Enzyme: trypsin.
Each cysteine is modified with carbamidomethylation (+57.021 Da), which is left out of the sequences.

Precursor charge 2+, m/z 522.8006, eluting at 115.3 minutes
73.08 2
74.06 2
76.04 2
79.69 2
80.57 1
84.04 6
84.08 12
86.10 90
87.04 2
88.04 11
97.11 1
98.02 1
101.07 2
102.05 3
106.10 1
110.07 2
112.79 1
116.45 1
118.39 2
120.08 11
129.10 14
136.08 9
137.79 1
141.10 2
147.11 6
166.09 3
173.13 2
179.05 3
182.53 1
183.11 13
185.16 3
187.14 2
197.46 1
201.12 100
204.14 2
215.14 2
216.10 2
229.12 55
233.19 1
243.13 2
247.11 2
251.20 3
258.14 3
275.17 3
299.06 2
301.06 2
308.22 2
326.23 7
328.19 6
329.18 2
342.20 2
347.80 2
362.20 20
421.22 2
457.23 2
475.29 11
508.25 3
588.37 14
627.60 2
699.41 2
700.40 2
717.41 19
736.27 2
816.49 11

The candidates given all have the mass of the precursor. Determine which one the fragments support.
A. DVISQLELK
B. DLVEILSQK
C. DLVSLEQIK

Option B. Count of matched b and y ions: 3 for A, 10 for B and 5 for C.

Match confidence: 0.99
Assigned peaks: 84.04: imm E-H2O, 84.08: imm K-NH3, 86.10: imm L/I, 88.04: a1, 101.07: imm Q, 102.05: imm E, 129.10: y1-H2O, 147.11: y1, 201.12: a2, 215.14: internal EI-CO, 216.10: internal SQ, 229.12: b2, 243.13: internal EI, 258.14: y2-NH3, 275.17: y2, 328.19: b3, 342.20: internal LVE, 362.20: y3, 457.23: b4, 475.29: y4, 588.37: y5, 699.41: y6-H2O, 717.41: y6, 816.49: y7